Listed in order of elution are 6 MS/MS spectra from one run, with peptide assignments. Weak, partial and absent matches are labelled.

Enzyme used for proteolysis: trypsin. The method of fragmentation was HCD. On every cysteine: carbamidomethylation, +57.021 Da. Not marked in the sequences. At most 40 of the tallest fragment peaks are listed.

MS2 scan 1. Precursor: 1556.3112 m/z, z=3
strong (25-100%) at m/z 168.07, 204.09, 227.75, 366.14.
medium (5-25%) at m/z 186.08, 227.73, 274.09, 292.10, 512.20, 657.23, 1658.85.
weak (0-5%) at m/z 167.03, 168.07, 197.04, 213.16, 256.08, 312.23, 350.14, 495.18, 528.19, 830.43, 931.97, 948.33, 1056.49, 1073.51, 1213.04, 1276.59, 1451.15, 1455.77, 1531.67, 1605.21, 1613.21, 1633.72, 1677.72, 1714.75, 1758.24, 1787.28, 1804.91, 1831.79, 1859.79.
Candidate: VLVAPPSEEAN(HexNAc6Hex6Fuc1NeuAc3)TTK selected as M+1 [90%]
Modified residues: an N-glycan of composition HexNAc6Hex6Fuc1NeuAc3 on N11
Peak labels:
168.07: ox HexNAc-2H2O
186.08: ox HexNAc-H2O
204.09: ox HexNAc
213.16: b2
274.09: ox NeuAc-H2O
292.10: ox NeuAc
312.23: b3
366.14: ox HexHexNAc
512.20: ox HexHexNAcFuc
528.19: ox Hex2HexNAc
657.23: ox HexHexNAcNeuAc
1056.49: y10-NH3
1073.51: y10
1455.77: Y0
1658.85: Y1
1804.91: Y1+Fuc

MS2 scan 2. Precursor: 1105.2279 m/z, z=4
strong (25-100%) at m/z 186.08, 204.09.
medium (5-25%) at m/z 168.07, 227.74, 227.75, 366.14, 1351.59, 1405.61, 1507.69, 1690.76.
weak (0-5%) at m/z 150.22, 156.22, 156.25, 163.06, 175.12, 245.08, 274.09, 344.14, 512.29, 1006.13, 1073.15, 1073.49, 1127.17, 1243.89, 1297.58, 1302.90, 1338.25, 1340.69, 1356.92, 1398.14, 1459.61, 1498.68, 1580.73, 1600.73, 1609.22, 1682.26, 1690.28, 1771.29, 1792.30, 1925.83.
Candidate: EDVVFTCQVEHDSQPAITENHTVR with an N-glycan of about 1607 Da, composition not settled [90%]
Peak labels:
168.07: ox HexNAc-2H2O
175.12: y1
186.08: ox HexNAc-H2O
204.09: ox HexNAc
245.08: b2
344.14: b3
366.14: ox HexHexNAc
512.29: y4
1073.15: Y2³⁺
1073.49: Y2³⁺+i
1127.17: Y3³⁺
1459.61: b12
1507.69: Y1²⁺
1580.73: Y1+Fuc²⁺
1609.22: Y2²⁺
1682.26: Y2+Fuc²⁺
1771.29: Y4²⁺

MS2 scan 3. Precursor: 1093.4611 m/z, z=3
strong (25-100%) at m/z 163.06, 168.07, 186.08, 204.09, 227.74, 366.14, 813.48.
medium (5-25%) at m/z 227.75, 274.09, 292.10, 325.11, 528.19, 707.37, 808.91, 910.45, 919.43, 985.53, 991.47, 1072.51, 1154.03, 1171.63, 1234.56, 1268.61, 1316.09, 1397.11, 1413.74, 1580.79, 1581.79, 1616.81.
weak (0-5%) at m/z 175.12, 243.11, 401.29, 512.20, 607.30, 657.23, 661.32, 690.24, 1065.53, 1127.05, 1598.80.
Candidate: NQSVGDPTVDLIR, glycosylated (about 1865 Da of glycan, composition uncertain) [90%]
Peak labels:
168.07: ox HexNAc-2H2O
175.12: y1
186.08: ox HexNAc-H2O
204.09: ox HexNAc
243.11: b2
366.14: ox HexHexNAc
401.29: y3
528.19: ox Hex2HexNAc
607.30: Y2³⁺
661.32: Y3³⁺
707.37: Y0²⁺
808.91: Y1²⁺
813.48: y7
910.45: Y2²⁺
985.53: y9
991.47: Y3²⁺
1072.51: Y4²⁺
1171.63: y11
1413.74: Y0
1616.81: Y1

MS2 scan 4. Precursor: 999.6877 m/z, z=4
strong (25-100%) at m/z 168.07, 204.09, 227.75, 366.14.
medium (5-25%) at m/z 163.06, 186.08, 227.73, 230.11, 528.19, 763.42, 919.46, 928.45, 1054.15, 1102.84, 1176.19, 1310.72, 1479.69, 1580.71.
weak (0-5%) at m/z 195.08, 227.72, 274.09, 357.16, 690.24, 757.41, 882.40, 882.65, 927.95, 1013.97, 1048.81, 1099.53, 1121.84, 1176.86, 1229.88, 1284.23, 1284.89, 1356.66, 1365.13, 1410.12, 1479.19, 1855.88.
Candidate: no confident match

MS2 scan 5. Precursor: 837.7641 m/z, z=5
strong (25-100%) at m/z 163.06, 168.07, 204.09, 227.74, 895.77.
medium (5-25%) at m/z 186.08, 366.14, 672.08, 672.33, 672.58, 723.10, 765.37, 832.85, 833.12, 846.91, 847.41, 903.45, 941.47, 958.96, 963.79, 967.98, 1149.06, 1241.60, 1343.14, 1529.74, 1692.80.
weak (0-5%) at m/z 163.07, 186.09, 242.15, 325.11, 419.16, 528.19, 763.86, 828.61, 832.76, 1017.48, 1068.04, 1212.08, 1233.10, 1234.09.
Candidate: AN(HexNAc2Hex8)YSLQIYPDESHYFHSVALK [90%]
Modified residues: an N-glycan of composition HexNAc2Hex8 on N2
Peak labels:
168.07: ox HexNAc-2H2O
186.08: ox HexNAc-H2O
186.09: b2
204.09: ox HexNAc
242.15: int LQ
366.14: ox HexHexNAc
419.16: b4-NH3
528.19: ox Hex2HexNAc
672.08: Y1⁴⁺
672.33: Y1⁴⁺+i
672.58: Y1⁴⁺+2i
765.37: y13²⁺
846.91: y14²⁺
847.41: y14²⁺+i
895.77: Y1³⁺
903.45: y15²⁺
958.96: y16-NH3²⁺
1017.48: Y3³⁺
1149.06: y19²⁺
1241.60: Y0²⁺
1343.14: Y1²⁺
1529.74: y13
1692.80: y14

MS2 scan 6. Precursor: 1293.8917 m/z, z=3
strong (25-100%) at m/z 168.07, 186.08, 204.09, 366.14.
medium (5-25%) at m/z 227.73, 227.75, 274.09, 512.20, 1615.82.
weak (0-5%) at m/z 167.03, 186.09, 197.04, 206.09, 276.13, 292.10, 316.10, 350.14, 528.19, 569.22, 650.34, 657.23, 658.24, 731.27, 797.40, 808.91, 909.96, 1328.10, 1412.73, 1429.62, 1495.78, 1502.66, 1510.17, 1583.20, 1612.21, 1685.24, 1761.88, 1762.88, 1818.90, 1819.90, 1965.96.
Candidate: FQLLN(HexNAc6Hex5Fuc1NeuAc1)FSSSELK selected as M+1 [90%]
Modified residues: an N-glycan of composition HexNAc6Hex5Fuc1NeuAc1 on N5
Peak labels:
168.07: ox HexNAc-2H2O
186.08: ox HexNAc-H2O
204.09: ox HexNAc
274.09: ox NeuAc-H2O
276.13: b2
292.10: ox NeuAc
366.14: ox HexHexNAc
512.20: ox HexHexNAcFuc
528.19: ox Hex2HexNAc
650.34: y6
657.23: ox HexHexNAcNeuAc
797.40: y7
909.96: Y2²⁺
1412.73: Y0
1615.82: Y1
1761.88: Y1+Fuc
1762.88: Y1+Fuc+i
1818.90: Y2
1819.90: Y2+i